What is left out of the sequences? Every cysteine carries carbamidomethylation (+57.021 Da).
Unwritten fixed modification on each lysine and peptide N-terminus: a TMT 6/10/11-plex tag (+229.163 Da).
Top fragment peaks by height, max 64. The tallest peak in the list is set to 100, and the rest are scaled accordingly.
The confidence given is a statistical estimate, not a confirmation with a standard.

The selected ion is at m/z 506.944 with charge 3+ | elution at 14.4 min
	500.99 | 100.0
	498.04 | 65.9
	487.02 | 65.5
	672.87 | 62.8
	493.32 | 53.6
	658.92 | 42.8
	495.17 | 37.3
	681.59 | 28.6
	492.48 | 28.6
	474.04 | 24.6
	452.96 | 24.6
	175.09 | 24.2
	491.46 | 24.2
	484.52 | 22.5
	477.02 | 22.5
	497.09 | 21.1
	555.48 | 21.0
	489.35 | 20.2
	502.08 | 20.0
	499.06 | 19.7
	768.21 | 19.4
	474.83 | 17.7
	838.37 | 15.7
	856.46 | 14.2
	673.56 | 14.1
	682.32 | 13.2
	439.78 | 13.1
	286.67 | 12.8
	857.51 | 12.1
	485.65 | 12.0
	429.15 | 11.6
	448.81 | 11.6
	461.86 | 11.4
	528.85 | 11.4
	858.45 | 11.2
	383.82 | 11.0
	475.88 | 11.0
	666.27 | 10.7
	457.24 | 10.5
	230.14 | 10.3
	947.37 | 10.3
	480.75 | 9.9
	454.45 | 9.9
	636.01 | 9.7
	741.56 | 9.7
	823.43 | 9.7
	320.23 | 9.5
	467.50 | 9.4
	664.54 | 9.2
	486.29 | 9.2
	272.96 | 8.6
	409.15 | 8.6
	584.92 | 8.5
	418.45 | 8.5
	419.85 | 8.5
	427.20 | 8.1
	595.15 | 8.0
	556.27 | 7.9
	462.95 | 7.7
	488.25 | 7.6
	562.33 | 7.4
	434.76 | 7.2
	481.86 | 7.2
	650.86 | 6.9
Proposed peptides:
#1 RVSPPSCPPHR (confidence 95%)
Theoretical neutral mass: 1517.8088 Da | Matched intensity: 21% | Species: Homo sapiens
Peak assignments:
precursor-H2O 3+	500.99
b10 2+	672.87
y1	175.09
b3 2+	286.67
b5 2+	383.82
y5	666.27
y8	947.37
y3	409.15
b6 2+	427.20

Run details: The sample originates from Homo sapiens. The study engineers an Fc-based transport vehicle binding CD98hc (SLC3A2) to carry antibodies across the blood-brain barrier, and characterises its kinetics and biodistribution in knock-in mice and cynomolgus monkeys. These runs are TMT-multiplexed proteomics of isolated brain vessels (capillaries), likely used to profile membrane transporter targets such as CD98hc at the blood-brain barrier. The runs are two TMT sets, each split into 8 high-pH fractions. Digestion: trypsin. MS/MS on Orbitrap Fusion, fragmentation by CID. Fragments were measured at unit resolution, so match them within 0.5 m/z.